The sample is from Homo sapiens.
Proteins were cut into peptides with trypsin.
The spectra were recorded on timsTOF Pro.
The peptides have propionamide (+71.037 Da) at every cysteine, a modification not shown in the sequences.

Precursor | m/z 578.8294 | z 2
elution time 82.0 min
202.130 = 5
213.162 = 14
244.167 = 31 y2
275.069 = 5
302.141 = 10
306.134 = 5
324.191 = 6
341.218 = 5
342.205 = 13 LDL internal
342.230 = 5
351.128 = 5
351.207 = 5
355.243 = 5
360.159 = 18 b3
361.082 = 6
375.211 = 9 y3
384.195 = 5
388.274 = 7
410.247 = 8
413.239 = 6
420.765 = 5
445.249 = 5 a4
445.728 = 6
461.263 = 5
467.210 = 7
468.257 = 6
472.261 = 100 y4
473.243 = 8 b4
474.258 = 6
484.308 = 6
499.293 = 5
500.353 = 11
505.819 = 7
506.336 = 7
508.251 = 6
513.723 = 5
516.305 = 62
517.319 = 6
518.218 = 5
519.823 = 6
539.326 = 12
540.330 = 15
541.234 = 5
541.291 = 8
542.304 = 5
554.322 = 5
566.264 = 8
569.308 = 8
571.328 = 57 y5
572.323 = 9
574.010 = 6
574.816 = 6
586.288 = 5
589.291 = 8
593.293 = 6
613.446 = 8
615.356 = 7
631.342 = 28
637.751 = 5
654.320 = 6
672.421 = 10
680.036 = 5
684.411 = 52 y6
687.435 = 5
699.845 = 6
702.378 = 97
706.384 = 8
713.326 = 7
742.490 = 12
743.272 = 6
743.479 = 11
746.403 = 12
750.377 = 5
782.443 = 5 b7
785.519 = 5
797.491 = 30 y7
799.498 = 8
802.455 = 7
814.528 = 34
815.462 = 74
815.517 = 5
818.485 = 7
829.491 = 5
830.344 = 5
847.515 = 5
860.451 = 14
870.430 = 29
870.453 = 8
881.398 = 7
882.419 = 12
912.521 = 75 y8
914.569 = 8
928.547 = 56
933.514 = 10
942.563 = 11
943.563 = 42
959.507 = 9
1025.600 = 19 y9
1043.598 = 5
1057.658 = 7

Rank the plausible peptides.
MLDLLVPMPK (0.99)

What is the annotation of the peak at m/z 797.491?
m/z 797.491 corresponds to y7, i.e. the last 7 residues (LLVPMPK), charge 1+.

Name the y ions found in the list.
y2, y3, y4, y5, y6, y7, y8 and y9.

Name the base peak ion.
That peak, m/z 472.261, is y4: the last 4 residues (PMPK), charge 1+.